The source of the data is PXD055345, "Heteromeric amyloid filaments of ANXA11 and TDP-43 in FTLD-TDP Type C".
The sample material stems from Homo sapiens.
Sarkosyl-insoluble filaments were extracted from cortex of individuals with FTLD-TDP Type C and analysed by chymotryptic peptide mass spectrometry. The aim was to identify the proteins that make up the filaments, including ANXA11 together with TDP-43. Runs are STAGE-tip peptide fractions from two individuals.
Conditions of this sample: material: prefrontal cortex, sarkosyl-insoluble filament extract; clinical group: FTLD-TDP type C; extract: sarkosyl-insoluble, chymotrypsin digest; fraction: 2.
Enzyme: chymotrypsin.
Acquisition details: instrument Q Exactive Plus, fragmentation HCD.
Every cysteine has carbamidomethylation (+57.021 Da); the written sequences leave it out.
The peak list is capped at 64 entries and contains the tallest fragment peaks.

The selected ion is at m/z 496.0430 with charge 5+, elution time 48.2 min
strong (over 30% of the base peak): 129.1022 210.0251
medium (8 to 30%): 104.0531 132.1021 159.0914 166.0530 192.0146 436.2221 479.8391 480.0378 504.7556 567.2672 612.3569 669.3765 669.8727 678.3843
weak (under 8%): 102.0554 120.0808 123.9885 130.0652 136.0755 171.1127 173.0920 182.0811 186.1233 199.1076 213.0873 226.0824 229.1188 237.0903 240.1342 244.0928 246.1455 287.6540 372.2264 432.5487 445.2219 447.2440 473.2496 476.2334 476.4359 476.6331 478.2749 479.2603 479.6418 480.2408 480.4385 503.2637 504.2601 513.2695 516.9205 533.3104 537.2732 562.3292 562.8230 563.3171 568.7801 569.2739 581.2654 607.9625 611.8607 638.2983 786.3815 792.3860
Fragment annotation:
166.05 y1 +M[+15.9949]
237.09 y2 +A
436.22 y4 +KA
567.27 y5 +M
638.30 y6 +A
568.78 y11++
244.09 b2 +QD
513.27 b9++
173.09 y2-CH4SO
372.23 y4-CH4SO
503.26 y5-CH4SO
786.38 y8-CH4SO
226.08 b2-H2O
447.24 b8-NH3++
504.26 b9-H2O++
504.76 b9-NH3++
569.27 b10-NH3++
473.25 int(WGKT)
102.06 imm(E)
104.05 imm(M)
159.09 imm(W)
Sequence: QDIKKPAEDEWGKTPDAMKAAM[+15.9949]
P(correct): 90%
Next best: nothing close
Calculated monoisotopic mass: 2475.1774 Da
Error: +0.5 ppm
From protein: Ferritin light chain (FTL, P02792)
Species: Homo sapiens
Specificity: one end was not made by the enzyme
Order not fixed by the main ion series: Q1-D2, I3-D9, E10-W11, G12-D16, K19-A20